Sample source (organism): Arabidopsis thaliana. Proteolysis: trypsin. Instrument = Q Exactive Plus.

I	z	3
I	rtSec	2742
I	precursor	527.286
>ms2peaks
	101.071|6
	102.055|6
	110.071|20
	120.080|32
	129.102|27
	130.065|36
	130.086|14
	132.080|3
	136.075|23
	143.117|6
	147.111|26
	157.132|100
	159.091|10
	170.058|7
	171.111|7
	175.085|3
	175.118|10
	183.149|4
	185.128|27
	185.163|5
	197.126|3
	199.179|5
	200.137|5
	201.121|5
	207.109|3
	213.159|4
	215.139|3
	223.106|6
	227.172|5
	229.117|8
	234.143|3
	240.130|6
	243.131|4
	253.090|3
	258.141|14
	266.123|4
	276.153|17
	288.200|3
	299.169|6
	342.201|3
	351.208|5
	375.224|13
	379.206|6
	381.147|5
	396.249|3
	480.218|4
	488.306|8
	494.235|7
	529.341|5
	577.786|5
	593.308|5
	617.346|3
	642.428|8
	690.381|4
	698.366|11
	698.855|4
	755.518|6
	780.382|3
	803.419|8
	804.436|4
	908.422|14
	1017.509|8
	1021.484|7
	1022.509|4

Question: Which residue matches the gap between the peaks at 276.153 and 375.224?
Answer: The difference is 99.071, which corresponds to valine (V), residue mass 99.068.

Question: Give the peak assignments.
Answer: 147.11 = y1, 276.15 = y2, 375.22 = y3, 488.31 = y4, 617.35 = y5, 803.42 = y6, 1017.51 = y8, 577.79 = y9 2+, 698.37 = y12 2+, 185.13 = b2, 129.10 = y1-H2O, 130.09 = y1-NH3, 258.14 = y2-H2O, 130.07 = y2-NH3 2+, 157.13 = a2, 143.12 = internal-LG-CO, 171.11 = internal-LG, 185.16 = internal-IV-CO, 199.18 = internal-IL-CO, 201.12 = internal-VE-CO, 213.16 = internal-IV, 215.14 = internal-EI-CO, 227.17 = internal-IL, 229.12 = internal-VE, 243.13 = internal-EI, 253.09 = internal-HD, 266.12 = internal-GAH, 342.20 = internal-EIV, 379.21 = internal-LGAH, 381.15 = internal-GAHD, 102.06 = E immonium, 110.07 = H immonium, 159.09 = W immonium

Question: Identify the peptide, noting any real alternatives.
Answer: AILGAHDVWEIVEK (confidence 0.99)

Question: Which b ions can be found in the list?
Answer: b2.

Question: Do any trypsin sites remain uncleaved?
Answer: Count: 0.

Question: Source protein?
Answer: Copia-type polyprotein (T20K12.230, Q9M2D1), residues 27 to 40; it is shared, with other genes numbering 11.